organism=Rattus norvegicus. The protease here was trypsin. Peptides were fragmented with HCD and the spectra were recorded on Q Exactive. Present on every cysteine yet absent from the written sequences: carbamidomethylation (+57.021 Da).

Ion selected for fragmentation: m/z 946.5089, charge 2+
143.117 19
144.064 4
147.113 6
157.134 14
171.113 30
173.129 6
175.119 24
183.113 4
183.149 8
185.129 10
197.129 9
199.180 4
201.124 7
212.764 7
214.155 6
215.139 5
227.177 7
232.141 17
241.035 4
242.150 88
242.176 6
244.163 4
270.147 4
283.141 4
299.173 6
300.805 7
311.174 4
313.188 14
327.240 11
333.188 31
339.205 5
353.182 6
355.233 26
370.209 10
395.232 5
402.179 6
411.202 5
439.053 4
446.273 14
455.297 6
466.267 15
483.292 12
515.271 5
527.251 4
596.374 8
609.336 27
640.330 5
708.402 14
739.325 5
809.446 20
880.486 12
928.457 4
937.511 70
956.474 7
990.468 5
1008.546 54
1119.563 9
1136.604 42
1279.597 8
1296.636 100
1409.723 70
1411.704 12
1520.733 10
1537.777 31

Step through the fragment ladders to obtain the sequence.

Precursor: m/z 946.5089; charge: 2+; neutral mass: 1891.003 Da.

y ions: C-terminus first, starting mass water plus a proton (19.018):
y1 175.119: +156.101 = R
y2 232.141: +57.022 = G
y3 333.188: +101.047 = T
y4 446.273: +113.085 = L/I
y5 609.336: +163.063 = Y
y6 708.402: +99.066 = V
y7 809.446: +101.044 = T
y8 880.486: +71.040 = A
y9 937.511: +57.025 = G
y10 1008.546: +71.035 = A
y11 1136.604: +128.058 = Q
y12 1296.636: +160.032 = C(+57.02)
y13 1409.723: +113.087 = L/I
y14 1537.777: +128.054 = Q
Whole peptide (MH+) minus the last y ion: 354.23 = a gap of unknown composition

We read the b series from the N-terminus, starting from a proton (1.007):
b2 171.113: +170.106 = a gap that fits A + V, or G + L/I (order open)
b3 242.150: +71.037 = A
b4 355.233: +113.083 = L/I
b5 483.292: +128.059 = Q
b6 596.374: +113.082 = L/I

Partial sequence: <170.106>ALQLCQAGATVYLTGR. Read L as L or I.

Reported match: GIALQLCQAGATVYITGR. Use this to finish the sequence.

170.106: GI, 170.106 by calculation
Calculated mass 1890.999 Da; observed 1891.003 Da.

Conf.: secure
Annotated peaks: 143.117 a2; 157.134 internal IA-CO; 171.113 b2; 173.129 internal TV-CO; 175.119 y1; 183.113 internal TV-H2O; 185.129 internal IA; 197.129 internal IT-H2O; 201.124 internal TV; 214.155 a3; 215.139 internal IT; 232.141 y2; 242.150 b3; 313.188 internal ALQ; 327.240 a4; 333.188 y3; 355.233 b4; 402.179 internal QLC; 446.273 y4; 455.297 a5; 466.267 b5-NH3; 483.292 b5; 596.374 b6; 609.336 y5; 708.402 y6; 809.446 y7; 880.486 y8; 937.511 y9; 1008.546 y10; 1136.604 y11; 1279.597 y12-NH3; 1296.636 y12; 1409.723 y13; 1537.777 y14